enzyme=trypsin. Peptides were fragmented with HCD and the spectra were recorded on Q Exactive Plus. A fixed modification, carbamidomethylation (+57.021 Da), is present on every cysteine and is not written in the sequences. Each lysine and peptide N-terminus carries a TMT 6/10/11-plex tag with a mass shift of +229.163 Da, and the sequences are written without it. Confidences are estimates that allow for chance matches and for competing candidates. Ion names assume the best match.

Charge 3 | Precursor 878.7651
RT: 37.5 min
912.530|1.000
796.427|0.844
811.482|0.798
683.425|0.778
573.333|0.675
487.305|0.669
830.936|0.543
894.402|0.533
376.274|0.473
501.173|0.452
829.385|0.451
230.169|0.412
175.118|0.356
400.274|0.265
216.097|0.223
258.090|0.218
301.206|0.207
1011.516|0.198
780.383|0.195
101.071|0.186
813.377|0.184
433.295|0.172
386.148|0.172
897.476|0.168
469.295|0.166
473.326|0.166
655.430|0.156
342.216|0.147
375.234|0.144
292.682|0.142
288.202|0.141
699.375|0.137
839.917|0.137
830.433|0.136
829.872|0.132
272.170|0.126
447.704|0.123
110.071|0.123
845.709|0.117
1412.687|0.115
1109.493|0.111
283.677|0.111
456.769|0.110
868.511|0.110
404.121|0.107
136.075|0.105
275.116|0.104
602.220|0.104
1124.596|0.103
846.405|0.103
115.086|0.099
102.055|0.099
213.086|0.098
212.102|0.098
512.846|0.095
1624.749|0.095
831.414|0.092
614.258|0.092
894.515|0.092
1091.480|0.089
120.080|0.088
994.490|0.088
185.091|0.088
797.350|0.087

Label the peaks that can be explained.
immonium Q 101.071, y1 175.118, int SP 185.091, int NT 216.097, tag ion 230.169, int PC 258.090, y2 288.202, b1 301.206, y3 375.234, int PCQ 386.148, b2 400.274, int CQD 404.121, y8++ 447.704, b3-H2O 469.295, b3 487.305, int PCQD 501.173, y5 573.333, int PCQDL 614.258, a5 655.430, b5 683.425, y7-H3PO4 699.375, y8-H3PO4 796.427, y7 797.350, b6 811.482, y8 894.402, b7-H2O 894.515, y9-H3PO4 897.476, b7 912.530, y10-H3PO4 1011.516, y10-H2O 1091.480, y10 1109.493, y11-H3PO4 1124.596, b11 1412.687

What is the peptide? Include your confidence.
AVSPVQTPCQDLNTPGS(+79.97)PTSLR [secure, 99%]

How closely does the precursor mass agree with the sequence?
Expected m/z 878.7647; deviation +0.4 ppm.